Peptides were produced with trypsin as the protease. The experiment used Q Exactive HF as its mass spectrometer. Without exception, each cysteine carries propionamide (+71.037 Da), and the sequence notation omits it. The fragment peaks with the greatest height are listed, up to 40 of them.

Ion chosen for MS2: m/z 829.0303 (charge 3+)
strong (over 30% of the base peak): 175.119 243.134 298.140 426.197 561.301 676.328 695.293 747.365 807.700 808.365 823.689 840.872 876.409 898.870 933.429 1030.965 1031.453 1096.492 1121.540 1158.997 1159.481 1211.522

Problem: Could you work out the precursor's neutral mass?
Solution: Subtract 1.00728 from the m/z and multiply the result by 3: 2484.069 Da.

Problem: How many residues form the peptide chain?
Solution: 22 residues.

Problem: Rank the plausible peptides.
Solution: PAEQSLDM[Oxidation]EEKDYGEADGLSER (confident)

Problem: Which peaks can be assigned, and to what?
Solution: y1 175.12 | y5 561.30 | y6 676.33 | y7 747.37 | y8 876.41 | y9 933.43 | y10 1096.49 | y11 1211.52 | y20++ 1159.00 | b3 298.14 | b4 426.20 | b12++ 695.29 | precursor-CH4SO+++ 807.70

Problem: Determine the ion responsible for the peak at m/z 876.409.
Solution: The ion y8 accounts for m/z 876.409: the last 8 residues (EADGLSER), charge 1+.

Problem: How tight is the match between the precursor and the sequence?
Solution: Error in ppm: +3.7 (calculated m/z 829.0272).